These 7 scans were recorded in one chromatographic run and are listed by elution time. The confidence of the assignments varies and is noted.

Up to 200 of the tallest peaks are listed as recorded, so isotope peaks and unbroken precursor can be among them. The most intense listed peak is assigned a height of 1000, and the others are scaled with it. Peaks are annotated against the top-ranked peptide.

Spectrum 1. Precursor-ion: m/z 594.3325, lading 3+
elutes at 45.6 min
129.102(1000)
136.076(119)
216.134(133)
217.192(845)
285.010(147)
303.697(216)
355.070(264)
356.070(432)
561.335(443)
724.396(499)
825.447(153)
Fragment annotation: 561.335 [y5], 724.396 [y6 +Y], 825.447 [y7 +T], 136.076 [imm Y]
Ranked matches:
1) KVEVSKDGLTYTATLR [uncertain, 60%]

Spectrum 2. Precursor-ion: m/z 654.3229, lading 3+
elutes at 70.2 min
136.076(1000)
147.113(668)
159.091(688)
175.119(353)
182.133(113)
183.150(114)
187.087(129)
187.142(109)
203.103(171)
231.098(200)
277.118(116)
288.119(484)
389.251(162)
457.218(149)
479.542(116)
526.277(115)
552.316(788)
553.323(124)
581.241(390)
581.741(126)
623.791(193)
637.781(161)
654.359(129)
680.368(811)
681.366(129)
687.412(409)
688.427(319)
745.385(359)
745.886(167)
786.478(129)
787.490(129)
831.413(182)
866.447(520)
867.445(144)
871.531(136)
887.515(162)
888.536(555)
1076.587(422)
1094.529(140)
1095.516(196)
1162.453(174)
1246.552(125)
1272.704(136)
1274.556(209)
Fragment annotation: 175.119 [y1 +R], 389.251 [y3 +IT], 552.316 [y4 +Y], 680.368 [y5 +Q], 866.447 [y6 +W], 831.413 [b7], 1095.516 [b9 +YT], 203.103 [internal TE-CO], 231.098 [internal TE], 136.076 [imm Y], 159.091 [imm W], 553.323 [y4 13C], 681.366 [y5 13C], 867.445 [y6 13C]
Ranked matches:
1) KLTETEEYTWQYITR [probable, 90%]
Calculated mass: 1959.9578 Da | Precursor mass error: -5.6 ppm | Backbone bonds with an ion: 6 of 14 | Residues the ladder does not order: K1-E7, Y8-T9, I13-T14

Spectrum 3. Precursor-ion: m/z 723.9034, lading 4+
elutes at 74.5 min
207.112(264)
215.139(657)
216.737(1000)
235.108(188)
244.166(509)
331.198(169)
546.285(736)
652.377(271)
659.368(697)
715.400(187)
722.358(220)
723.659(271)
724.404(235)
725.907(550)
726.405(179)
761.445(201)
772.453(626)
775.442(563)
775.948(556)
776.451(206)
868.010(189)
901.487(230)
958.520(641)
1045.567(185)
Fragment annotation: 244.166 [y2 +PK], 331.198 [y3 +S], 546.285 [y5 +SQ], 659.368 [y6 +L], 772.453 [y7 +L], 901.487 [y8 +E], 958.520 [y9 +G], 1045.567 [y10 +S], 652.377 [b12^2], 725.907 [b13^2 +F], 775.442 [b14^2 +V], 726.405 [b13^2 13C], 775.948 [b14^2 13C], 776.451 [b14^2 13C2]
Ranked matches:
1) TKVNHLKNPSALFVIANSGELLSQSPK [probable, 90%]
Calculated mass: 2891.5869 Da | Precursor mass error: -0.8 ppm | Backbone bonds with an ion: 11 of 26 | Residues the ladder does not order: T1-L12, I15-N17, S23-Q24, P26-K27

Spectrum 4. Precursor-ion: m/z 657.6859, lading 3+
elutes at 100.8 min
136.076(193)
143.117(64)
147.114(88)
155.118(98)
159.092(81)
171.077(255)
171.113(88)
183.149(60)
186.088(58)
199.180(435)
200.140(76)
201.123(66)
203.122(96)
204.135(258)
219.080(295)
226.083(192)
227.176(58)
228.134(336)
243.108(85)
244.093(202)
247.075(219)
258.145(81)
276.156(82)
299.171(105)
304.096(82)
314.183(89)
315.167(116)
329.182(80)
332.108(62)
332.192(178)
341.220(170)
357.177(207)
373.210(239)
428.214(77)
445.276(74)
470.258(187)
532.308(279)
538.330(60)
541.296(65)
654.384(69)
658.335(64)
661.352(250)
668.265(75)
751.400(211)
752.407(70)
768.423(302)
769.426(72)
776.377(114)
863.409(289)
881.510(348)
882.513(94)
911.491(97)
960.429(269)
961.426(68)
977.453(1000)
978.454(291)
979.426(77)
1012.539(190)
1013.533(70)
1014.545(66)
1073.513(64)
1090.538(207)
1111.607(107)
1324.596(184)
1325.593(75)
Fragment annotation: 147.114 [y1 +K], 204.135 [y2 +G], 332.192 [y3 +Q], 445.276 [y4 +L], 532.308 [y5 +S], 661.352 [y6 +E], 776.377 [y7 +D], 863.409 [y8 +S], 977.453 [y9 +N], 1090.538 [y10 +I], 751.400 [y14^2], 227.176 [b2 +II], 341.220 [b3 +N], 470.258 [b4 +E], 654.384 [b6 +LA], 768.423 [b7 +N], 881.510 [b8 +L], 314.183 [y3-H2O], 315.167 [y3-NH3], 258.145 [y5-NH3^2], 960.429 [y9-NH3], 1073.513 [y10-NH3], 199.180 [a2], 186.088 [internal AN], 200.140 [internal IN-CO], 201.123 [internal SL], 226.083 [internal NE-H2O], 228.134 [internal IN], 244.093 [internal NE], 299.171 [internal LAN], 329.182 [internal SLQ], 332.108 [internal SDE], 357.177 [internal INE], 428.214 [internal NELA], 769.426 [b7 13C], 882.513 [b8 13C], 961.426 [y9-NH3 13C], 978.454 [y9 13C]
Ranked matches:
1) IINELANLINSDESLQGK [secure, 99%]
Calculated mass: 1970.0320 Da | Precursor mass error: +1.9 ppm | Backbone bonds with an ion: 15 of 17 | Residues the ladder does not order: L5-A6

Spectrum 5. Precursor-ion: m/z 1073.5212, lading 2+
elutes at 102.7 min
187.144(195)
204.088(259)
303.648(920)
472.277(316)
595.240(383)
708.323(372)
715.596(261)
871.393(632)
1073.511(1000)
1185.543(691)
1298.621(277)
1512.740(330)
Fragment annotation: 595.240 [y5], 708.323 [y6 +I], 871.393 [y7 +Y], 1185.543 [y10 +SQV], 1298.621 [y11 +L], 1512.740 [y13 +TL]
Ranked matches:
1) VDQQYTLLSQVYIMDDSK [probable, 90%]
Calculated mass: 2145.0300 Da | Precursor mass error: -1.0 ppm | Backbone bonds with an ion: 6 of 17 | Residues the ladder does not order: V1-Y5, T6-L7, S9-V11, M14-K18

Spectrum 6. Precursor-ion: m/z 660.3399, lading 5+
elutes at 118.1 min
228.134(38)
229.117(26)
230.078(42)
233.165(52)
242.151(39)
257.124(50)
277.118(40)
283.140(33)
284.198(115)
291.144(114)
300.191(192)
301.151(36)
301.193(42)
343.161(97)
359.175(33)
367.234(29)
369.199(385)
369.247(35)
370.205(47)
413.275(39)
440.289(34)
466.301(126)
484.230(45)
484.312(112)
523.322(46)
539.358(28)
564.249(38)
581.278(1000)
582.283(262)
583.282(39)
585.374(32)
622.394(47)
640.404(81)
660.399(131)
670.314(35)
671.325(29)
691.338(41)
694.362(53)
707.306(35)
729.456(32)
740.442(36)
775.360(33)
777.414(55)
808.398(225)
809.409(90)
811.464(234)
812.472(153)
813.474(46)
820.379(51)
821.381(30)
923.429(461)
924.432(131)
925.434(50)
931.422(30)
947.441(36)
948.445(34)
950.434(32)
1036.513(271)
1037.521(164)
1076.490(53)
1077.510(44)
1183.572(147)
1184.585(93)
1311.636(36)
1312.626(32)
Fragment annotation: 369.199 [y3 +GHR], 484.230 [y4 +D], 581.278 [y5 +P], 291.144 [y5^2], 694.362 [y6 +L], 808.398 [y7 +N], 923.429 [y8 +D], 1036.513 [y9 +I], 1183.572 [y10 +F], 1311.636 [y11 +Q], 300.191 [b3 +TVV], 413.275 [b4 +L], 484.312 [b5 +A], 640.404 [b7 +VG], 564.249 [y5-NH3], 466.301 [b5-H2O], 622.394 [b7-H2O], 228.134 [internal NI], 229.117 [internal VE], 230.078 [internal DN], 242.151 [internal IQ], 257.124 [internal QQ], 283.140 [internal VNS-H2O], 284.198 [internal VLA], 301.151 [internal VNS], 343.161 [internal DNI], 370.205 [internal IQQ], 301.193 [b3 13C], 582.283 [y5 13C], 583.282 [y5 13C2], 809.409 [y7 13C], 924.432 [y8 13C], 925.434 [y8 13C2], 1037.521 [y9 13C], 1184.585 [y10 13C]
Ranked matches:
1) TVVLAVGVNSVEGYKDNIQQFIDNLPDGHR [probable, 90%]
Calculated mass: 3296.6790 Da | Precursor mass error: -4.8 ppm | Backbone bonds with an ion: 13 of 29 | Residues the ladder does not order: T1-V3, V6-G7, V8-Q19, G28-R30

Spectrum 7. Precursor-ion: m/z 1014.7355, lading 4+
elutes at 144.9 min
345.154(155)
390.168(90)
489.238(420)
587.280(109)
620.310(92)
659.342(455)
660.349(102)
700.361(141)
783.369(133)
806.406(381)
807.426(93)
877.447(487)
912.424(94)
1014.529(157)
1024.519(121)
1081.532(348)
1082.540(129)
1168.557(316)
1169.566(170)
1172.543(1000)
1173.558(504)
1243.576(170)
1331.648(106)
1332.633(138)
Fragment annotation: 489.238 [y4], 659.342 [y6 +GL], 806.406 [y7 +F], 877.447 [y8 +A], 1024.519 [y9 +F], 1081.532 [y10 +G], 1168.557 [y11 +S], 1331.648 [y12 +Y], 345.154 [b3 +TGW], 587.280 [b5 +IE], 700.361 [b6 +I], 660.349 [y6 13C], 1082.540 [y10 13C], 1169.566 [y11 13C]
Ranked matches:
1) TGWIEILGAGMVHPSVLEMSGVDSEEYSGFAFGLGQER [probable, 90%]
Calculated mass: 4054.9081 Da | Precursor mass error: +1.2 ppm | Backbone bonds with an ion: 11 of 37 | Residues the ladder does not order: T1-W3, I4-E5, L7-E26, G33-L34, G35-R38

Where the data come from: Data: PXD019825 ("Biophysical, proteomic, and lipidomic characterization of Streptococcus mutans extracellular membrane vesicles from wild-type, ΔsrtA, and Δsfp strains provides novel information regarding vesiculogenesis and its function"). Sample organism: Streptococcus mutans serotype C. Experimental condition: material: cytoplasmic membrane; medium: Terleckyj defined medium; genotype: srtA deletion. Digestion: trypsin. For these measurements the instrument was Q Exactive HF.